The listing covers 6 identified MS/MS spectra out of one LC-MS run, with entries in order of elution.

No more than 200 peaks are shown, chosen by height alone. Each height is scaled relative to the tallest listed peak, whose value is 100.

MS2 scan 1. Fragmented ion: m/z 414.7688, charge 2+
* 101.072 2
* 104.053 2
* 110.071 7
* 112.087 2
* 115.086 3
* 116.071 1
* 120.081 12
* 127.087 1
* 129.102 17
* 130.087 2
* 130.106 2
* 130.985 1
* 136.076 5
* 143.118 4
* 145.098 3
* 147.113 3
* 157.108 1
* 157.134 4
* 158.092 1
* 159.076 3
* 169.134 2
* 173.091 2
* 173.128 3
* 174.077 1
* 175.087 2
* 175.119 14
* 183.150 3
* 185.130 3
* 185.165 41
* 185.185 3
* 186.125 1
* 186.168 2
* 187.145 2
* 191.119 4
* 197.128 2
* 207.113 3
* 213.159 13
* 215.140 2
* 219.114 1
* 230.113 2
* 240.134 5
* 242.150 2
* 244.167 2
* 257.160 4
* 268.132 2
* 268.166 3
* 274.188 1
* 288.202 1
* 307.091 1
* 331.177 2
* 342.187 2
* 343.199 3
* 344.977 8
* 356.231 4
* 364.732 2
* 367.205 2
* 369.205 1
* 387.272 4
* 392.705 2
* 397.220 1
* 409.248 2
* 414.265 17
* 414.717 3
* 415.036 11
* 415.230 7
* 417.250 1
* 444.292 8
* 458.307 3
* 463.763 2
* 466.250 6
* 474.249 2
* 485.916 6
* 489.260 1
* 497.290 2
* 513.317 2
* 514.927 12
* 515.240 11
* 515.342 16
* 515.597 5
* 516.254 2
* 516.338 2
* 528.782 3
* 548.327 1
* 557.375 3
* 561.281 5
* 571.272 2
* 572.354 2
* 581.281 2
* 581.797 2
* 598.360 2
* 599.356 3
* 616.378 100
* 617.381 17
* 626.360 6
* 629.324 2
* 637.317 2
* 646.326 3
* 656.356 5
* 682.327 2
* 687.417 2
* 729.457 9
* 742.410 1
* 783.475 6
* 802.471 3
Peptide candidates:
- VITGAIVR - 0.98
Explained intensity: 45% | Backbone bonds with an ion: 6 of 7 | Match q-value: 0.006 | Protein match: L-glutamate gamma-semialdehyde dehydrogenase (Amuc_2066, B2UPA5)
Interpreted peaks:
112.087	Imm-R-NH3
157.108	y1-H2O
157.134	internal-AI-CO
158.092	y1-NH3
159.076	internal-TG
175.119	y1
185.130	internal-AI
185.165	a2
186.168	a2 iso1
187.145	internal-IT-CO
197.128	internal-IT-H2O
213.159	b2
215.140	internal-IT
230.113	internal-TGA
242.150	internal-GAI
257.160	y2-NH3
274.188	y2
343.199	internal-ITGA
356.231	y7-H2O++
387.272	y3
458.307	y4
598.360	y6-H2O
599.356	y6-NH3
616.378	y6
617.381	y6 iso1
729.457	y7

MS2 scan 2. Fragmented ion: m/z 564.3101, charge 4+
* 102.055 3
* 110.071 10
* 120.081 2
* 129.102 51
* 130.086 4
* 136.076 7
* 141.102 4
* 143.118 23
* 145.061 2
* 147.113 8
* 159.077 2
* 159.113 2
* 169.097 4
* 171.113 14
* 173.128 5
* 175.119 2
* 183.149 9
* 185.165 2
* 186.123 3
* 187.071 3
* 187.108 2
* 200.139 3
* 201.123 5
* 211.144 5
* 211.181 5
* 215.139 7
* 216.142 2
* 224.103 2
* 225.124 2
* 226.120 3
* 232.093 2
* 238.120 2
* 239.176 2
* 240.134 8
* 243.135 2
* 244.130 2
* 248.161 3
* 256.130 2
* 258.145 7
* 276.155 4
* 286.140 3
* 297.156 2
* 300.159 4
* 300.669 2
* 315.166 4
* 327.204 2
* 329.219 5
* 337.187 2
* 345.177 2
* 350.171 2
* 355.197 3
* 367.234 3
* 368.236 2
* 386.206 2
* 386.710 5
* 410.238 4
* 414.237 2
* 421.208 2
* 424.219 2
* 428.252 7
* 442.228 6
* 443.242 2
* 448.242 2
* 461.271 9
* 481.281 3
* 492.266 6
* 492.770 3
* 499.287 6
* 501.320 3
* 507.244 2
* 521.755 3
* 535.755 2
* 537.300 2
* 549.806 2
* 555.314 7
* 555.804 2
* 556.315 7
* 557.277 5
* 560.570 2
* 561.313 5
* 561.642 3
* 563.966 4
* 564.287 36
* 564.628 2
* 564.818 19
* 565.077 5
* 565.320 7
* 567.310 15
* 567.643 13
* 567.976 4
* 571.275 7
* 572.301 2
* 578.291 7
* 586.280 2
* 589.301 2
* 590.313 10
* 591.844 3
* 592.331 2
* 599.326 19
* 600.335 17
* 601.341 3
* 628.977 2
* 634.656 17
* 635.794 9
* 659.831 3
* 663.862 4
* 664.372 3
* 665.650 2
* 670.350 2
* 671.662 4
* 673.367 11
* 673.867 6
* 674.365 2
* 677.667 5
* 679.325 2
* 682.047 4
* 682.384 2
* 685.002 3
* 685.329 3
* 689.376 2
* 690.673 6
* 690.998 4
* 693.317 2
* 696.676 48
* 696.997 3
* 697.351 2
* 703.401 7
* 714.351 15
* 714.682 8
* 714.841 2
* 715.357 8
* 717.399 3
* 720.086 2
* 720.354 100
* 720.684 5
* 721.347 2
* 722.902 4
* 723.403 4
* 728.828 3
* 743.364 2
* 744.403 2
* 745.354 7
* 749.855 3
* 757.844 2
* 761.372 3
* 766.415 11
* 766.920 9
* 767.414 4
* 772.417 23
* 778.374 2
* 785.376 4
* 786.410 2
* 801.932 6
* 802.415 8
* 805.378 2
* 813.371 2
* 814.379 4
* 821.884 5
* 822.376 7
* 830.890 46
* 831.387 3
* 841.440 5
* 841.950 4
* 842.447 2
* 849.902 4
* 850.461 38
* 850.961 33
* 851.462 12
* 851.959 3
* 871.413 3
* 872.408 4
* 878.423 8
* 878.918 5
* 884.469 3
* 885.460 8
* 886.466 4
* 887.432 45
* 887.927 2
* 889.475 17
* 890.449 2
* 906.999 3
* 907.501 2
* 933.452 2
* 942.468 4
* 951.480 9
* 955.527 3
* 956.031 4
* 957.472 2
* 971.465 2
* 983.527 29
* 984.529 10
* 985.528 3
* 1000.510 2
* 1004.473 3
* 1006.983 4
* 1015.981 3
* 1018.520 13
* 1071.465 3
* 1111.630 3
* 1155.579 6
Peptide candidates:
- ISGSPLPASVYAKPAANETRPK - 0.99
Explained intensity: 28% | Backbone bonds with an ion: 14 of 21 | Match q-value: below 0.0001 | Protein match: Type-4 uracil-DNA glycosylase (Amuc_0551, B2UP19)
Interpreted peaks:
102.055	Imm-E
129.102	y1-H2O
130.086	y1-NH3
136.076	Imm-Y
147.113	y1
173.128	a2
201.123	b2
232.093	internal-SGS
238.120	internal-PAS-H2O
240.134	b3-H2O
256.130	internal-PAS
258.145	b3
345.177	b4
350.171	internal-SVY
355.197	internal-GSPL
414.237	a5
421.208	internal-ASVY
424.219	b5-H2O
442.228	b5
492.266	y9++
492.770	y9++ iso1
501.320	y4
537.300	b6-H2O
555.314	b6
567.310	y16+++
567.643	y16+++ iso1
567.976	y16+++ iso2
589.301	internal-PASVYA
673.367	y12++
673.867	y12++ iso1
674.365	y12++ iso2
722.902	y13++
723.403	y13++ iso1
744.403	y6
766.415	y14++
766.920	y14++ iso1
767.414	y14++ iso2
801.932	y15++
850.461	y16++
850.961	y16++ iso1
851.462	y16++ iso2
851.959	y16++ iso3
906.999	y17++
907.501	y17++ iso1
955.527	y18++
956.031	y18++ iso1
983.527	y9
984.529	y9 iso1
985.528	y9 iso2
1111.630	y10
Likely interfering peptide: VAGEKLGNGNYHEWIEGKEK (4+, m/z 565.29): b2 171.113, y2 276.155, y4 461.271, y5 590.313, y6 703.401, y7 889.475, y8 1018.520, y9 1155.579

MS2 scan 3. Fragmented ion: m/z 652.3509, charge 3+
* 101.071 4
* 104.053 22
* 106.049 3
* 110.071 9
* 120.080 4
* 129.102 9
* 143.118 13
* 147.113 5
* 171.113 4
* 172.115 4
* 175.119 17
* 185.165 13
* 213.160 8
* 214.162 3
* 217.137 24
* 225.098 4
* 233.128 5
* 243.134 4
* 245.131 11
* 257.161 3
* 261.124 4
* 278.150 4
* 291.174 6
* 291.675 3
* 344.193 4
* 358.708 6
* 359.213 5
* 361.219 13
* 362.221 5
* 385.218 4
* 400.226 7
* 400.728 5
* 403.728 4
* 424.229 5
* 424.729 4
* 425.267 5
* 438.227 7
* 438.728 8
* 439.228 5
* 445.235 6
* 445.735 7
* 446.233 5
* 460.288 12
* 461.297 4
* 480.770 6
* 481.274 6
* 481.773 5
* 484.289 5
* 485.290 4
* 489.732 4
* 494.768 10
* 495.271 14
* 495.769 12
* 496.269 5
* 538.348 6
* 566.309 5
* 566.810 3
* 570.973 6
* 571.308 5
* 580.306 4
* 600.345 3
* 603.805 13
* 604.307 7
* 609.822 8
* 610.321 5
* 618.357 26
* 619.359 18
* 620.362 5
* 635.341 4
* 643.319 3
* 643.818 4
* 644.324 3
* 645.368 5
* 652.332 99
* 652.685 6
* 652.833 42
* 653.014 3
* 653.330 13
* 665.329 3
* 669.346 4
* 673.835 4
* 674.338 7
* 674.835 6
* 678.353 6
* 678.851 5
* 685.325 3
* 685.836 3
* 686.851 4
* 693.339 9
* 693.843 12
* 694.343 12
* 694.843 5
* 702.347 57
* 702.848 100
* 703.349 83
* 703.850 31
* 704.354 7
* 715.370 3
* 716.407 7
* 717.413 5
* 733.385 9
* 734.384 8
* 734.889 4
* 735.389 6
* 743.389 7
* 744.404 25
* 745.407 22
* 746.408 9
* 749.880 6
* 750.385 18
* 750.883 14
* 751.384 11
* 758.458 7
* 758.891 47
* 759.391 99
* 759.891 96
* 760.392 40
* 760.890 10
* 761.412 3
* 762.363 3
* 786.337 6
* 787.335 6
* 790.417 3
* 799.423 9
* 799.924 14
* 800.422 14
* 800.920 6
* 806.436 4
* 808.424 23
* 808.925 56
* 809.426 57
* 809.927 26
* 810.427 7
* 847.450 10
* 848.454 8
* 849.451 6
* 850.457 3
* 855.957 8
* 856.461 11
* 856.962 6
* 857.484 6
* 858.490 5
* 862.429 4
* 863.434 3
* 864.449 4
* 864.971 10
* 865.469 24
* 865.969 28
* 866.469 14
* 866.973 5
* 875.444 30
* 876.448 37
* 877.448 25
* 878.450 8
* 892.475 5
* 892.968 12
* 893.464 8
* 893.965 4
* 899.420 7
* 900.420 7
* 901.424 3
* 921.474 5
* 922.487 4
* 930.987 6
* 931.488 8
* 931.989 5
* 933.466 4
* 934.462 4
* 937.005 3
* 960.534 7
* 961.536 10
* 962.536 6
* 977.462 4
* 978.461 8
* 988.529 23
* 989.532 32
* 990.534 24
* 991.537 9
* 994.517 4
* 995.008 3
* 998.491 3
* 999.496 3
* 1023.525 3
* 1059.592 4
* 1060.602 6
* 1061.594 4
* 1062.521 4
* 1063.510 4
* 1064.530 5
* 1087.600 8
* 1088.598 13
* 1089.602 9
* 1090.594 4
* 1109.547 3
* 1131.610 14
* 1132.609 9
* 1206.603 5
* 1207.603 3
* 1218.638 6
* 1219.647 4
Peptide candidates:
- MILELHSPLDMHLHLR - 0.90
Explained intensity: 12% | Backbone bonds with an ion: 10 of 15 | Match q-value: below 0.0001 | Protein match: Dihydroorotase (pyrC, B2UP66)
Interpreted peaks:
104.053	Imm-M
110.071	Imm-H
175.119	y1
217.137	a2
245.131	b2
403.728	y6++
425.267	y3
538.348	y4
566.309	y9++
566.810	y9++ iso1
570.973	y14+++
571.308	y14+++ iso1
600.345	b5
609.822	y10++
610.321	y10++ iso1
669.346	y11-H2O++
678.353	y11++
678.851	y11++ iso1
790.417	y13-H2O++
799.423	y13++
799.924	y13++ iso1
800.422	y13++ iso2
800.920	y13++ iso3
806.436	y6
847.450	y14-NH3++
855.957	y14++
856.461	y14++ iso1
856.962	y14++ iso2
921.474	b8
1131.610	y9
1132.609	y9 iso1
1218.638	y10
1219.647	y10 iso1
Likely interfering peptide: LDRVPYMLVLGQREAEDGTVSVR (4+, m/z 651.60): y3 361.219, b3 385.218, y4 460.288, b4 484.289, y6 618.357, y7 733.385, b6 744.404, y8 862.429, b7 875.444, y9 933.466, b8 988.529, b9 1087.600

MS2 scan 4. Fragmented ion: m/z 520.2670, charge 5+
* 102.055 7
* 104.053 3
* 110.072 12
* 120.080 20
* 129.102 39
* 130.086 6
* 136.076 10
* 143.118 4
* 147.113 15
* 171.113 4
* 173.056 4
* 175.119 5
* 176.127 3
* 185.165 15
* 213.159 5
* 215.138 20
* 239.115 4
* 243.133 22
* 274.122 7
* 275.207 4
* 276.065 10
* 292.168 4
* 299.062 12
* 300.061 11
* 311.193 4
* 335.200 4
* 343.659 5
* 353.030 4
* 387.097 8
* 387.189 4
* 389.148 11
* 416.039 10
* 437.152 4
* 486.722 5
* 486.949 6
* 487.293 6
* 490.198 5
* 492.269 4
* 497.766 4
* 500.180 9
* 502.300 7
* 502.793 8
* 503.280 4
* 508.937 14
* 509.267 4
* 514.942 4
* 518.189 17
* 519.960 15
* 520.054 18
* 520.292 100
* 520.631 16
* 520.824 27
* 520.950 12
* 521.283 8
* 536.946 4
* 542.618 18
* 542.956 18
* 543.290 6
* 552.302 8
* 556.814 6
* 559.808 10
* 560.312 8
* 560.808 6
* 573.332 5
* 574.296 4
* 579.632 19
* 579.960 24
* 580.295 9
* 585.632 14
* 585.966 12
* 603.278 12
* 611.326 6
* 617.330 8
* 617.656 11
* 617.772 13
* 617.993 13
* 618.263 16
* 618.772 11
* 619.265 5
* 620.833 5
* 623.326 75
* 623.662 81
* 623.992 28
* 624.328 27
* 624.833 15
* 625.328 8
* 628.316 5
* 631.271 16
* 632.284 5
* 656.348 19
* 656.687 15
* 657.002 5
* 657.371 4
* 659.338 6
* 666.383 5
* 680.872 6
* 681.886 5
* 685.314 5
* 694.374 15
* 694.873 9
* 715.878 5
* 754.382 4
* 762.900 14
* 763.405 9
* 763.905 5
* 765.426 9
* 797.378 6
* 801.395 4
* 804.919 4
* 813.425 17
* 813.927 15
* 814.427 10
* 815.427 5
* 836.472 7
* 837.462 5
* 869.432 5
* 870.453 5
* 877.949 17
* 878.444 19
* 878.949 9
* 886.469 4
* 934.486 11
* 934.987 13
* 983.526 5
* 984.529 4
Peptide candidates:
- LEDGCLVLETHFEKFANVNYKK - 0.99
Explained intensity: 57% | Backbone bonds with an ion: 14 of 21 | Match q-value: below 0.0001 | Protein match: Glucan endo-1,3-beta-D-glucosidase (Amuc_0724, B2UQ26)
Interpreted peaks:
102.055	Imm-E
110.072	Imm-H
120.080	Imm-F
129.102	y1-H2O
130.086	y1-NH3
136.076	Imm-Y
147.113	y1
173.056	internal-DG
185.165	internal-LV-CO
213.159	internal-LV
215.138	a2
239.115	internal-TH
243.133	b2
274.122	internal-GCL
275.207	y2
276.065	internal-DGC
389.148	internal-DGCL
490.198	a5
492.269	y8++
500.180	b5-H2O
508.937	y12+++
509.267	y12+++ iso1
518.189	b5
542.618	y13+++
542.956	y13+++ iso1
543.290	y13+++ iso2
585.632	y14+++
585.966	y14+++ iso1
603.278	a6
620.833	y10++
623.326	y15+++
623.662	y15+++ iso1
623.992	y15+++ iso2
624.328	y15+++ iso3
631.271	b6
656.348	y16+++
656.687	y16+++ iso1
694.374	y11++
694.873	y11++ iso1
754.382	y12-NH3++
762.900	y12++
763.405	y12++ iso1
763.905	y12++ iso2
765.426	y6
804.919	y13-NH3++
813.425	y13++
813.927	y13++ iso1
814.427	y13++ iso2
836.472	y7
869.432	y14-NH3++
877.949	y14++
878.444	y14++ iso1
878.949	y14++ iso2
934.486	y15++
934.987	y15++ iso1
983.526	y8
984.529	y8 iso1

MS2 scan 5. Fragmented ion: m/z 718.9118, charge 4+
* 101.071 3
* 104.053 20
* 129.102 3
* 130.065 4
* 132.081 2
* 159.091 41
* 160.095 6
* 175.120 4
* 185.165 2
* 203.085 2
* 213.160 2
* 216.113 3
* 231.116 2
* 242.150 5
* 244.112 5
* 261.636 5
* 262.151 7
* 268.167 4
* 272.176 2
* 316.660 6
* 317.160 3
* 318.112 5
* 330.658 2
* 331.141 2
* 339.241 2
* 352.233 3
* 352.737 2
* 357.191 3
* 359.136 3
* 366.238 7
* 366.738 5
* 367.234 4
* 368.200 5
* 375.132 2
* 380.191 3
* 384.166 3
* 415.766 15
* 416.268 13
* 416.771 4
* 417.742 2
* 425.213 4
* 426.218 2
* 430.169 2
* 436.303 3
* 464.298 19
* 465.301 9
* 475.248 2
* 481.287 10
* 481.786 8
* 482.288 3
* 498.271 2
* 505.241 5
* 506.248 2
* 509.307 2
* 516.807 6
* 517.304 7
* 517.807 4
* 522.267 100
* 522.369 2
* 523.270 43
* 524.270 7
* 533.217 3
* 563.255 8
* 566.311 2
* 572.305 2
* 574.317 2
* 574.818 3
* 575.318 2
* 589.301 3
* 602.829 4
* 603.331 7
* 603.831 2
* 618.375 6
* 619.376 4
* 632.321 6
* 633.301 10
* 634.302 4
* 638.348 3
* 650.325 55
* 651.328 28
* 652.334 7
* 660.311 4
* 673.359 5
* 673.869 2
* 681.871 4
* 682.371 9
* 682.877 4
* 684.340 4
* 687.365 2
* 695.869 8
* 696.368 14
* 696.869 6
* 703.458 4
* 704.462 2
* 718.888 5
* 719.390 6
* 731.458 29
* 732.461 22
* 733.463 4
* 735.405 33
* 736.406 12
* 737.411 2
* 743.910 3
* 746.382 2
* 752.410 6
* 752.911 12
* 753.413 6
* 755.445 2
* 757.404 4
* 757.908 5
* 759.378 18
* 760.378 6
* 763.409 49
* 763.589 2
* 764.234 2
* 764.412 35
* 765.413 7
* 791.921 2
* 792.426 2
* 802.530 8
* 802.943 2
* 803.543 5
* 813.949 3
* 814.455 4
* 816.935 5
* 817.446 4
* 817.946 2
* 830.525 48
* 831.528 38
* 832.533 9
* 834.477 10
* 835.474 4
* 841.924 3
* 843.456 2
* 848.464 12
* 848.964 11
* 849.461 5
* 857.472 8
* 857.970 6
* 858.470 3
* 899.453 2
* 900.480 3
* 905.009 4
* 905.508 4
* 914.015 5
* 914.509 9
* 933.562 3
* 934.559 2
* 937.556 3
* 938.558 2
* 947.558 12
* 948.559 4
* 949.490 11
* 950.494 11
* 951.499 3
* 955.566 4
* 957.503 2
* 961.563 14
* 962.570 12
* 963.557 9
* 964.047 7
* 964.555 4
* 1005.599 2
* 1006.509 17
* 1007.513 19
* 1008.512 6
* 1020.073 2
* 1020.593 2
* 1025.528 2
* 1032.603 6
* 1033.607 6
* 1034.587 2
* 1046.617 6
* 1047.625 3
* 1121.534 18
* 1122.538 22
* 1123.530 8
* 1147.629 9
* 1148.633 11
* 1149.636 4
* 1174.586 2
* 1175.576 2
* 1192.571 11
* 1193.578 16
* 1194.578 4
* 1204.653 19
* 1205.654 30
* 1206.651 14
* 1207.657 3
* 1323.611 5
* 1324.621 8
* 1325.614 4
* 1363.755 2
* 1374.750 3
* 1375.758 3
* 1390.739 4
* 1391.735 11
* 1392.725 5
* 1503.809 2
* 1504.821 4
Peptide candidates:
- YRQDPVPTKPLFAISIVLVPEFSKK - 0.90
Explained intensity: 15% | Backbone bonds with an ion: 13 of 24 | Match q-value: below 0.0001 | Protein match: Phosphate acetyltransferase (Amuc_1428, B2UKX7)
Interpreted peaks:
101.071	Imm-Q
129.102	y1-H2O
330.658	b5++
368.200	y6++
380.191	b6++
417.742	y7++
509.307	y4
563.255	b4
638.348	y5
660.311	b5
735.405	y6
736.406	y6 iso1
737.411	y6 iso2
757.404	b13++
757.908	b13++ iso1
759.378	b6
760.378	b6 iso1
813.949	b14++
814.455	b14++ iso1
834.477	y7
835.474	y7 iso1
848.464	b15-H2O++
848.964	b15-H2O++ iso1
849.461	b15-H2O++ iso2
857.472	b15++
857.970	b15++ iso1
858.470	b15++ iso2
905.009	b16-H2O++
905.508	b16-H2O++ iso1
914.015	b16++
914.509	b16++ iso1
947.558	y8
948.559	y8 iso1
963.557	b17++
1020.073	b18++
1046.617	y9
1047.625	y9 iso1
1363.755	b24++
Likely interfering peptide: RPPIPGLVMADGWLQPYSR (3+, m/z 718.38): y1 175.120, y2 262.151, y3 425.213, b4 464.298, y4 522.267, b6 618.375, y5 650.325, b7 731.458, y6 763.409, b8 830.525, y7 949.490, b9 961.563, y8 1006.509, b10 1032.603, y9 1121.534, b11 1147.629, y10 1192.571, b12 1204.653, y11 1323.611, b13 1390.739, b14 1503.809

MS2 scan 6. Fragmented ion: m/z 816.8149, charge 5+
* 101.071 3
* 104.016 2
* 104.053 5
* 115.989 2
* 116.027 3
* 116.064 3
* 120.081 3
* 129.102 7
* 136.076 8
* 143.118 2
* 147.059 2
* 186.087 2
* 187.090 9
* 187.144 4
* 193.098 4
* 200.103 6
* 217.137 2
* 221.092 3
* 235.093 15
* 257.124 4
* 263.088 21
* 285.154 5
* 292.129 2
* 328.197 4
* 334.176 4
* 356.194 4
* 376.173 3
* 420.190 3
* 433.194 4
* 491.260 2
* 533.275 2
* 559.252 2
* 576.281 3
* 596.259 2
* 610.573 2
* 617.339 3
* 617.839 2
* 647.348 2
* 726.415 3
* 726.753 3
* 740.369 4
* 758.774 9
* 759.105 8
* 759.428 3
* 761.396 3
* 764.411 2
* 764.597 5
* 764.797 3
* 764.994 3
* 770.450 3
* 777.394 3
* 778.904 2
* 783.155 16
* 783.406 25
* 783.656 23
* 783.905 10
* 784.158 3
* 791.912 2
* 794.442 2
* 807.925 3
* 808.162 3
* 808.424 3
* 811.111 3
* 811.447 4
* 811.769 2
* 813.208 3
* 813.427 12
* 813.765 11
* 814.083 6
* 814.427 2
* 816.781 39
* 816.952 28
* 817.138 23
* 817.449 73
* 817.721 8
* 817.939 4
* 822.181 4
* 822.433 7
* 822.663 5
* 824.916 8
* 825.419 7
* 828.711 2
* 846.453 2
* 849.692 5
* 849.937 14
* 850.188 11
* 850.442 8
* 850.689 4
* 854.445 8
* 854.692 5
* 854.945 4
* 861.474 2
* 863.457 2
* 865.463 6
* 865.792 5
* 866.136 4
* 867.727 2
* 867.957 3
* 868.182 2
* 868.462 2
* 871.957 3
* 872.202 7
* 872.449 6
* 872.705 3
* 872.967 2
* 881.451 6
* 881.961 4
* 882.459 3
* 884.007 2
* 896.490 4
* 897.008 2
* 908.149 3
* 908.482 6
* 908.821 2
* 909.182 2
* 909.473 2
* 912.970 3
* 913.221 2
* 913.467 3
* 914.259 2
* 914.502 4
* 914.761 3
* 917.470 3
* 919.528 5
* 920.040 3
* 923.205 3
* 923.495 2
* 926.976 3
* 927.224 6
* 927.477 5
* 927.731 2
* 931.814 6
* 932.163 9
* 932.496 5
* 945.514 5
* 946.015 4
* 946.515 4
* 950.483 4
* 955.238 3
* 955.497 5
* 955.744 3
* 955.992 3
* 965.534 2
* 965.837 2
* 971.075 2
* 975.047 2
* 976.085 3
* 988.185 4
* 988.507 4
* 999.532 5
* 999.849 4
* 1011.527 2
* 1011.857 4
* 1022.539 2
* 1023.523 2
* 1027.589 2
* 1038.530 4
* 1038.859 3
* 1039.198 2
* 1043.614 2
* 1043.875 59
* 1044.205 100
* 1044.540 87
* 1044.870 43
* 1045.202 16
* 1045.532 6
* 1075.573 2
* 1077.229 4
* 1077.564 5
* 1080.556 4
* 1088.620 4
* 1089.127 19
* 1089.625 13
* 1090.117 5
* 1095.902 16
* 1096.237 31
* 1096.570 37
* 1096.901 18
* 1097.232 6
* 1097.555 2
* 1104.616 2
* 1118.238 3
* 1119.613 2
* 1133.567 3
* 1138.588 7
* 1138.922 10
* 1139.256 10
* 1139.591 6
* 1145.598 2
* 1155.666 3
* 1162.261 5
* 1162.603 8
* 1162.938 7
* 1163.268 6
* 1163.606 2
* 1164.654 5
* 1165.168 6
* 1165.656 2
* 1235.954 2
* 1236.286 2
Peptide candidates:
- MMIGYAQGVPAIVERVDAACDKLGLPRDNAFMNSTLGR - 0.90
Explained intensity: 43% | Backbone bonds with an ion: 12 of 37 | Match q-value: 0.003 | Protein match: Nickel-dependent hydrogenase large subunit (Amuc_2129, B2UPR0)
Interpreted peaks:
101.071	Imm-Q
104.053	Imm-M
120.081	Imm-F
136.076	Imm-Y
235.093	a2
257.124	internal-AQG
263.088	b2
285.154	internal-QGV
292.129	internal-GYA
328.197	y3-NH3
334.176	internal-IGY
356.194	internal-AQGV
376.173	b3
420.190	internal-GYAQ
433.194	b4
596.259	b5
647.348	y6
813.208	precursor-H2O^5
824.916	y15++
825.419	y15++ iso1
849.937	b16-NH3++
850.442	b16-NH3++ iso1
872.449	y16-H2O++
881.451	y16++
945.514	y17++
946.015	y17++ iso1
946.515	y17++ iso2
1011.527	y28+++
1011.857	y28+++ iso1
1043.875	y29+++
1044.205	y29+++ iso1
1044.540	y29+++ iso2
1044.870	y29+++ iso3
1095.902	y31+++
1096.237	y31+++ iso1
1096.570	y31+++ iso2
1096.901	y31+++ iso3
1138.588	y32+++
1138.922	y32+++ iso1
1139.256	y32+++ iso2
1139.591	y32+++ iso3
1162.261	y33+++
1162.603	y33+++ iso1
1162.938	y33+++ iso2
1163.268	y33+++ iso3

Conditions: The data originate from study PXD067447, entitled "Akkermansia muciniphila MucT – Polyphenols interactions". Taxon: Akkermansia muciniphila ATCC BAA-835. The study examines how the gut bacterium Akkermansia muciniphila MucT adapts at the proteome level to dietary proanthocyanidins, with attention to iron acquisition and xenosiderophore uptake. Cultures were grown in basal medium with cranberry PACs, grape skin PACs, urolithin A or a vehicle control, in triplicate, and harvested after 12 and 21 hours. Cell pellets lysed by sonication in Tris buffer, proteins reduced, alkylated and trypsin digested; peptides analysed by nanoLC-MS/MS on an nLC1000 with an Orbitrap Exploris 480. Experimental condition: strain: MucT (ATCC BAA-835); material: cells; medium: basal medium; treatment: vehicle control; time: 12 h. Cleavage enzyme: trypsin. MS/MS on Orbitrap Exploris 480, fragmentation by HCD.